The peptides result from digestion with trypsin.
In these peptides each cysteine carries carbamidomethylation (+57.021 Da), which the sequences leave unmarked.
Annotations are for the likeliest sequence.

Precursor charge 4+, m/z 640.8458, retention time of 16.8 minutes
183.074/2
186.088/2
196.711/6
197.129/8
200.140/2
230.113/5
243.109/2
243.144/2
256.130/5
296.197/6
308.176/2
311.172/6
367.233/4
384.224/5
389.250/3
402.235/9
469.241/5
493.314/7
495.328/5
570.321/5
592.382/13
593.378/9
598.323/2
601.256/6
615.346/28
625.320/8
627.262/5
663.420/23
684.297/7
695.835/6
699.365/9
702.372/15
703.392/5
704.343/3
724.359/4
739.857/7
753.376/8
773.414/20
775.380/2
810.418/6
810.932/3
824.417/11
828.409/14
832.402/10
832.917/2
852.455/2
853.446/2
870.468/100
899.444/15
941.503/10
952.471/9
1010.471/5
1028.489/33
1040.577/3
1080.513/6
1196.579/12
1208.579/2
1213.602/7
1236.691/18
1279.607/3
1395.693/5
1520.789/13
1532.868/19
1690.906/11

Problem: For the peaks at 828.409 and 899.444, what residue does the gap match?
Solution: The spacing comes out at 71.035. That corresponds to alanine (A), residue mass 71.037.

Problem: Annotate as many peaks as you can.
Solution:
- int PV, 197.129
- int AK, 200.140
- int NK, 243.144
- int PAS, 256.130
- int PVV, 296.197
- y5(2+), 308.176
- int PVVA, 367.233
- b4-18, 384.224
- y3, 389.250
- b4, 402.235
- int PENK, 469.241
- int PAKPV, 493.314
- b6, 570.321
- int PAKPVV, 592.382
- y5-17, 598.323
- y5, 615.346
- int PAEEAE, 627.262
- b7, 699.365
- y6, 702.372
- y7, 773.414
- b8, 828.409
- y8-18, 852.455
- y8-17, 853.446
- y8, 870.468
- b9, 899.444
- y9, 941.503
- b10-18, 1010.471
- b10, 1028.489
- y10, 1040.577
- b12, 1196.579
- y12, 1236.691
- b15, 1520.789
- y15, 1532.868
- b17, 1690.906

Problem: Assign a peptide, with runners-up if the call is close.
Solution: KTATPAEEAEPAKPVVAPASPENKK
Confidence: confident
Looks chimeric with: TQNQETPVNAAQAQQQAQGQQHR [z=4] - b2 230.113, b5 601.256, y5 625.320, y6 753.376, y7 824.417, y8 952.471, y10 1208.579